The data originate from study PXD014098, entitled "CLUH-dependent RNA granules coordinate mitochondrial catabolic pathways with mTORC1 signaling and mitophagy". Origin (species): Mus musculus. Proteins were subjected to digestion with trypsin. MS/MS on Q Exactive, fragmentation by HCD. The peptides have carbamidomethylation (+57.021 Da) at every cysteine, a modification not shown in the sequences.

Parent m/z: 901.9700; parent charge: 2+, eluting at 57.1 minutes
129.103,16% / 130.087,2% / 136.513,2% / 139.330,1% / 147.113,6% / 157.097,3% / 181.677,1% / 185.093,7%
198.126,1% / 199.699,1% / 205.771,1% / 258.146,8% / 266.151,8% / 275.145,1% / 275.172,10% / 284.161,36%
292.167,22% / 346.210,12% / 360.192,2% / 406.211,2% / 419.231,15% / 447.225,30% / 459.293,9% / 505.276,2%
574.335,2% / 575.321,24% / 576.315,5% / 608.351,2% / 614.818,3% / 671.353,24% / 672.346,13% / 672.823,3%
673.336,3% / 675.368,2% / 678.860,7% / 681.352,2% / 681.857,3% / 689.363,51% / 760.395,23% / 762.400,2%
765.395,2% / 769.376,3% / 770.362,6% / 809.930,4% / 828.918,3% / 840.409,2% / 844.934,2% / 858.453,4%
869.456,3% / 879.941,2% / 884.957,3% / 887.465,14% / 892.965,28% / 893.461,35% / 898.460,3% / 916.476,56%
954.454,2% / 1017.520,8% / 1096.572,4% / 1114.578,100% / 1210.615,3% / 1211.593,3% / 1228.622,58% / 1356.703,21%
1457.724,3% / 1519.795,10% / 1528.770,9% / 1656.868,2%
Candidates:
- SPVYKNPTPGSSELAQK (near certain, 99%)
Modified residues: none
Monoisotopic mass: 1801.9210 Da
Precursor mass error: +2.4 ppm
Cleavages seen: 14 of 16
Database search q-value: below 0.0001
From protein: Arylacetamide deacetylase (Aadac, Q99PG0)
Protein positions: 293-309
Species: Mus musculus
Fragment assignments: [(129.103, "y1-H2O"), (130.087, "y1-NH3"), (147.113, "y1"), (157.097, "a2"), (185.093, "b2"), (258.146, "y2-NH3"), (266.151, "b3-H2O"), (275.172, "y2"), (284.161, "b3"), (292.167, "internal YK"), (346.210, "y3"), (360.192, "internal PVY"), (406.211, "internal YKN"), (419.231, "a4"), (447.225, "b4"), (459.293, "y4"), (505.276, "internal VYKN"), (575.321, "b5"), (614.818, "y12(2+)"), (671.353, "b6-H2O"), (672.823, "b13(2+)"), (675.368, "y6"), (678.860, "y13(2+)"), (689.363, "b6"), (760.395, "y14(2+)"), (762.400, "y7"), (809.930, "y15(2+)"), (828.918, "b16(2+)"), (858.453, "y16(2+)"), (869.456, "b8-H2O"), (887.465, "b8"), (892.965, "parent-H2O(2+)"), (893.461, "parent-NH3(2+)"), (898.460, "y9-H2O"), (916.476, "y9"), (1017.520, "y10"), (1096.572, "y11-H2O"), (1114.578, "y11"), (1210.615, "y12-H2O"), (1211.593, "y12-NH3"), (1228.622, "y12"), (1356.703, "y13"), (1457.724, "b14"), (1528.770, "b15")]